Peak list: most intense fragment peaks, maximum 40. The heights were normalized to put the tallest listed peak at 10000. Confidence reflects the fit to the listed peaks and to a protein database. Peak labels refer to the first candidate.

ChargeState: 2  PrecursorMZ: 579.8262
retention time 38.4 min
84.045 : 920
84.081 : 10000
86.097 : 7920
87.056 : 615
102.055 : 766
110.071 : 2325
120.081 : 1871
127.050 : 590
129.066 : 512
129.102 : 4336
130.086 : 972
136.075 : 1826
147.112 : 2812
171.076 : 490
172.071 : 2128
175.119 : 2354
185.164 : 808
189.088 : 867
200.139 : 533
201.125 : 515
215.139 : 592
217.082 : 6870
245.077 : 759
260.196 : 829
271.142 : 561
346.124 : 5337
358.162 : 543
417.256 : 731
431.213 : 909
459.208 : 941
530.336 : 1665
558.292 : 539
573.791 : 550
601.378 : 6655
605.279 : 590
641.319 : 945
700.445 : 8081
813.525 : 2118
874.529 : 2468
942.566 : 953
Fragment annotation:
  175.119 y_1
  417.256 y_2
  530.336 y_3
  601.378 y_4
  700.445 y_5
  813.525 y_6
  942.566 y_7
  217.082 b_2
  346.124 b_3
  459.208 b_4
  189.088 a_2
  431.213 a_4
  245.077 internal DE
  358.162 internal DEI
  84.045 imm. E-H2O
  86.097 imm. L/I
  102.055 imm. E
Interpretation: TDEIVALK[+114.0429]R - 99%
PTMs: a diglycine remnant of ubiquitin on K8 | Monoisotopic mass: 1157.6404 Da | Intensity explained: 56% | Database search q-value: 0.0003 | Organism: Mus musculus | Neutral mass: 1157.638 Da

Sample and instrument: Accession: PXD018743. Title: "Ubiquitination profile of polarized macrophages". The sample was sourced from Mus musculus. Conditions of this sample: material: macrophages; treatment: lipopolysaccharide; extract: K-ε-GG ubiquitin remnant peptide enrichment. Digest: trypsin. Peptides were fragmented with HCD and the spectra were recorded on Q Exactive.